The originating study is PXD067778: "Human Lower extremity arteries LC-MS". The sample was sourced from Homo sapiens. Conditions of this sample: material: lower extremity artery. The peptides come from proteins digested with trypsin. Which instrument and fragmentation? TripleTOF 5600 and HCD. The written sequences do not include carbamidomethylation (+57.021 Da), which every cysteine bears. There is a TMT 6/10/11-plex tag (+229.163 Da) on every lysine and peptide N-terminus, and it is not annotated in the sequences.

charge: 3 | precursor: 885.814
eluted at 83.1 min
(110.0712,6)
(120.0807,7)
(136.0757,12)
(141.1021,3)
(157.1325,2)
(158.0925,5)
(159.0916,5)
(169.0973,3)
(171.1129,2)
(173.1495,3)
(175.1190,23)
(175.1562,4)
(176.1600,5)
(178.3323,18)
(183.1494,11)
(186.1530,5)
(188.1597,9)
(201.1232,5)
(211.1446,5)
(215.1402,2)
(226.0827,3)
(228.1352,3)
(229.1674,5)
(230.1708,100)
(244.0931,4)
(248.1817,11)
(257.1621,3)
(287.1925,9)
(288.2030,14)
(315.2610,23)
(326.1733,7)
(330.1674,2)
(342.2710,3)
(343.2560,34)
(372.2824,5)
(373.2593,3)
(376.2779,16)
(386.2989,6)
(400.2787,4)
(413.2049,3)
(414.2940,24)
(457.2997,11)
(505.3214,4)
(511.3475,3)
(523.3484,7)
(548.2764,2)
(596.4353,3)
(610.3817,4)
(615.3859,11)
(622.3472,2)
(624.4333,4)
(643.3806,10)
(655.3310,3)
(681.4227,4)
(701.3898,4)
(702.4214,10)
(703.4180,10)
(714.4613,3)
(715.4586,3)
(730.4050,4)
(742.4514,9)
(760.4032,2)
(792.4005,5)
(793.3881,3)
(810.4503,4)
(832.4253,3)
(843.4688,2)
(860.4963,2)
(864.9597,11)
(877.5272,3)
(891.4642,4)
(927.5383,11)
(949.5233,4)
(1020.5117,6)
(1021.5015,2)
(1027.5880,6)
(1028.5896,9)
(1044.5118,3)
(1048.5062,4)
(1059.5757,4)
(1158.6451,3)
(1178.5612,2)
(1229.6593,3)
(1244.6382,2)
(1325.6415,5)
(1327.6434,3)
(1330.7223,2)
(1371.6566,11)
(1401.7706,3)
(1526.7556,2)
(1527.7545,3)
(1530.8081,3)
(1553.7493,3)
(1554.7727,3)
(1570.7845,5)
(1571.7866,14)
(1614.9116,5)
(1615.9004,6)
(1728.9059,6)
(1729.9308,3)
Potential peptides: {"LAPITSDPTEATAVGAVEASFK + a sodium ion in place of a proton (+21.982 Da) (site open)": "90%"}
Protein match: Pyruvate kinase PKM (PKM, P14618)
Residues: 401-422
Fragment ions:
120.0807 → immonium F
228.1352 → internal AVG
230.1708 → whole tag
315.2610 → a1
343.2560 → b1
376.2779 → y1
386.2989 → a2
414.2940 → b2
511.3475 → b3
523.3484 → y2
596.4353 → a4
610.3817 → y3
624.4333 → b4
681.4227 → y4
701.3898 → y12^2
864.9597 → y15^2
927.5383 → b7
1059.5757 → y8
1158.6451 → y9
1330.7223 → y11
1401.7706 → y12
1530.8081 → y13
1728.9059 → y15